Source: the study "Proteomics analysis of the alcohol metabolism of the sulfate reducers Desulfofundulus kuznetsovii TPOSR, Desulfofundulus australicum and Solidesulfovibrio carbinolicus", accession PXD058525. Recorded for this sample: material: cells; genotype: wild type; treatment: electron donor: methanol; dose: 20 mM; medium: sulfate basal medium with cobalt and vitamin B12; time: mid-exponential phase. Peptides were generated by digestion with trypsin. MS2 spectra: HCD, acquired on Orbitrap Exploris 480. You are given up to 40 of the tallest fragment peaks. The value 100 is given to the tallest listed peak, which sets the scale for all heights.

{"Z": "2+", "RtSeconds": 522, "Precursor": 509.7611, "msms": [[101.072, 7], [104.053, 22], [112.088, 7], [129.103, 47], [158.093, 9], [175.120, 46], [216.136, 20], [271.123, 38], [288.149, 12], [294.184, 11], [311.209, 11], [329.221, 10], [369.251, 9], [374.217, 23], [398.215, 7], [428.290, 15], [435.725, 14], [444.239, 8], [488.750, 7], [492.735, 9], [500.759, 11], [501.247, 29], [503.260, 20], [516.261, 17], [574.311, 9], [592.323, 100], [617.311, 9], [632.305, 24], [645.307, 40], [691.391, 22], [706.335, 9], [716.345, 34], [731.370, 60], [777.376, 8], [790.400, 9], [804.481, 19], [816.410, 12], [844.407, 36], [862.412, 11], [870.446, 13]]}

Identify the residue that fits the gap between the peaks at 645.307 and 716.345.
The observed gap, 71.038, agrees with the residue mass of alanine (A), 71.037.

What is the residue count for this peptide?
8 residues.

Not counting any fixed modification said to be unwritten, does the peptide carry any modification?
None.

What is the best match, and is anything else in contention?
{"MRVEEAQR": "confident"}

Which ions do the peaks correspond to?
Imm-Q 101.072 | Imm-M 104.053 | Imm-R-NH3 112.088 | y1-NH3 158.093 | y1 175.120 | b2-NH3 271.123 | b2 288.149 | y3 374.217 | y7-NH3++ 435.725 | y7++ 444.239 | parent-H2O++ 500.759 | parent-NH3++ 501.247 | y4 503.260 | b4 516.261 | a5 617.311 | y5 632.305 | b5 645.307 | b6 716.345 | y6 731.370 | a7 816.410 | b7 844.407 | y7-NH3 870.446
Likely also present: SKLVPPHGGK (2+), giving b2 216.136 | b3 329.221 | y4 398.215 | b4 428.290 | y6 592.323 | y7 691.391 | y8 804.481